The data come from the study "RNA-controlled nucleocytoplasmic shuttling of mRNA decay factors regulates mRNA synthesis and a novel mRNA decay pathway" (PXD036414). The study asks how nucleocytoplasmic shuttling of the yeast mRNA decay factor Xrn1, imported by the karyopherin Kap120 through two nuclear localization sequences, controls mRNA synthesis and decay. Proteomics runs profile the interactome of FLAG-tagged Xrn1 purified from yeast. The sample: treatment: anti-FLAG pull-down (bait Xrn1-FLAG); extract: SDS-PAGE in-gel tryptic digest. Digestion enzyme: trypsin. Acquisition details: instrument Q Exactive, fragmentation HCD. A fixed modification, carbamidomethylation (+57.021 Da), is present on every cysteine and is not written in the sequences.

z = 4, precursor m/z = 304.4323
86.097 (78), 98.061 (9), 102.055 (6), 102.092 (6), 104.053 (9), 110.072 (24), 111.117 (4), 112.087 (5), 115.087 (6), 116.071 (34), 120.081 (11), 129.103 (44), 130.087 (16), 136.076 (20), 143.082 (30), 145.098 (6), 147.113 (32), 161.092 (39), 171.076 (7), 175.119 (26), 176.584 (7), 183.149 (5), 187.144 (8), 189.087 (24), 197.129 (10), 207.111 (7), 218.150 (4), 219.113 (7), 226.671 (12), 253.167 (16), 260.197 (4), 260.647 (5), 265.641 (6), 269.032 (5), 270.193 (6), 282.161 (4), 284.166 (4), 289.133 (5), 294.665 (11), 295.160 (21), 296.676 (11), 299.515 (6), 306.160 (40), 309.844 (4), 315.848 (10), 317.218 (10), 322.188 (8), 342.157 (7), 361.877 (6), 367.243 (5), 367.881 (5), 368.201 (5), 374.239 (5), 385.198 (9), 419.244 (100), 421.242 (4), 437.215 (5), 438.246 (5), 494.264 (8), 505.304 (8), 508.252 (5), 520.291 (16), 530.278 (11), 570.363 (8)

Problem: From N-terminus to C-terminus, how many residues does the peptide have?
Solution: Its length is 10 residues.

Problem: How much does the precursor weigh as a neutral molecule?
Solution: From (m/z − 1.00728) × 4 we get 1213.700 Da.

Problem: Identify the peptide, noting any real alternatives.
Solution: IRPLTETEKK (confidence 98%)

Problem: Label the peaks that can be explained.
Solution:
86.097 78 immonium L/I
98.061 9 unassigned
102.055 6 immonium E
102.092 6 unassigned
104.053 9 unassigned
110.072 24 unassigned
111.117 4 unassigned
112.087 5 immonium R-17
115.087 6 unassigned
116.071 34 unassigned
120.081 11 unassigned
129.103 44 y1-18
130.087 16 y1-17
136.076 20 unassigned
143.082 30 unassigned
145.098 6 unassigned
147.113 32 y1
161.092 39 unassigned
171.076 7 unassigned
175.119 26 b3-18(2+)
176.584 7 unassigned
183.149 5 unassigned
187.144 8 unassigned
189.087 24 unassigned
197.129 10 unassigned
207.111 7 unassigned
218.150 4 unassigned
219.113 7 unassigned
226.671 12 unassigned
253.167 16 b2-17
260.197 4 unassigned
260.647 5 unassigned
265.641 6 unassigned
269.032 5 unassigned
270.193 6 b2
282.161 4 unassigned
284.166 4 unassigned
289.133 5 unassigned
294.665 11 unassigned
295.160 21 unassigned
296.676 11 unassigned
299.515 6 unassigned
306.160 40 unassigned
309.844 4 unassigned
315.848 10 y8(3+)
317.218 10 unassigned
322.188 8 unassigned
342.157 7 unassigned
361.877 6 unassigned
367.243 5 b3
367.881 5 y9(3+)
368.201 5 y6(2+)
374.239 5 unassigned
385.198 9 unassigned
419.244 100 unassigned
421.242 4 unassigned
437.215 5 unassigned
438.246 5 unassigned
494.264 8 unassigned
505.304 8 y4
508.252 5 unassigned
520.291 16 unassigned
530.278 11 unassigned
570.363 8 unassigned

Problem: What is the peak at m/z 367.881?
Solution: mz=367.881; ion=y9(3+); description=the last 9 residues (RPLTETEKK), charge 3+

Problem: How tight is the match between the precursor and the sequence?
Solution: Using the theoretical m/z of 304.4330, one obtains an error of -2.4 ppm.

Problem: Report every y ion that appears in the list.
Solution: y1, y4, y6, y8 and y9.